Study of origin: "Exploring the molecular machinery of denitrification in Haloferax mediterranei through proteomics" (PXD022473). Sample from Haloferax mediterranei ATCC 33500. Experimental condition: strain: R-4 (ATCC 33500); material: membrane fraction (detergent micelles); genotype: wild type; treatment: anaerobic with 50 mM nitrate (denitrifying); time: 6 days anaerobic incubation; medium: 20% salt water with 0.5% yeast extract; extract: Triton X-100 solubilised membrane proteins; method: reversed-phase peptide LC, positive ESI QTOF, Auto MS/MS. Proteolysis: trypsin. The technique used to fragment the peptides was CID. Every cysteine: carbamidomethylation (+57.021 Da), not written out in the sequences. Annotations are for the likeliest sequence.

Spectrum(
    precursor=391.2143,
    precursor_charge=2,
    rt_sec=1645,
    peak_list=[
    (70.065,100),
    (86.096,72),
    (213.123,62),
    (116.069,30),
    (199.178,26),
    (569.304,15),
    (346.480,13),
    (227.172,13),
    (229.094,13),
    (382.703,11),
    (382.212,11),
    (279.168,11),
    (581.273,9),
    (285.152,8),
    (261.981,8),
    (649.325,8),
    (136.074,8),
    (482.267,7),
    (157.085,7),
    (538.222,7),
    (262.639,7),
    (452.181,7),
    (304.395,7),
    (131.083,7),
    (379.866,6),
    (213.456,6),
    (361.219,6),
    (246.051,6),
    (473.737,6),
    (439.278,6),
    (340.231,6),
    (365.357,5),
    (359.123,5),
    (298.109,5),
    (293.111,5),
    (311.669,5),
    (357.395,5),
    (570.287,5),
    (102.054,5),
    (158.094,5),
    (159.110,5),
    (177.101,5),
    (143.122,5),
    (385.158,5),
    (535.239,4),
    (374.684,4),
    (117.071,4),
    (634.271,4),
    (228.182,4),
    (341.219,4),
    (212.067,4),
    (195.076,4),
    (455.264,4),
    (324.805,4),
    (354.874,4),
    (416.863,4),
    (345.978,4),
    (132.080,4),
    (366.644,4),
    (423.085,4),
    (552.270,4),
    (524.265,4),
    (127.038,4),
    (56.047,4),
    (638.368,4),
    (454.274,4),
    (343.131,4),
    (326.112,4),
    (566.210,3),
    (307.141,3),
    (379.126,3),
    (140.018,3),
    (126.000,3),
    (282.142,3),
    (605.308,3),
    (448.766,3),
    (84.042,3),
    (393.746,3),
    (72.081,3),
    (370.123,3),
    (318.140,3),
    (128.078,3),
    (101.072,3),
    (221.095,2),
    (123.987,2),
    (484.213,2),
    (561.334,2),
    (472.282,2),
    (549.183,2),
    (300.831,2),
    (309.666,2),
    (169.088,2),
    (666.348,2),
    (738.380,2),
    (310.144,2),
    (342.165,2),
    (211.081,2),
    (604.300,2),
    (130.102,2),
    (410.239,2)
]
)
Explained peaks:
immonium P	70.065
immonium L/I	86.096
y1	116.069
y1 13C	117.071
a2	199.178
y2	213.123
b2	227.172
int. NN	229.094
y3-NH3	310.144
b3	341.219
p-H2O++	382.212
p-NH3++	382.703
b4	455.264
y5-NH3	538.222
b5-NH3	552.270
b5	569.304
b6-NH3	649.325
b6	666.348
Candidate peptides:
1. ILNNNPP (probable, 90%)
Mods: none | Precursor mass error: +1.3 ppm | Bond coverage: 5 of 6 | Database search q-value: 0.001 | Source protein: Carbohydrate ABC transporter substrate-binding protein (HFX_2896, I3R8K6) | Protein positions: 119-125 | Species: Haloferax mediterranei | Neutral mass: 780.414 Da | Termini: one end was not made by the enzyme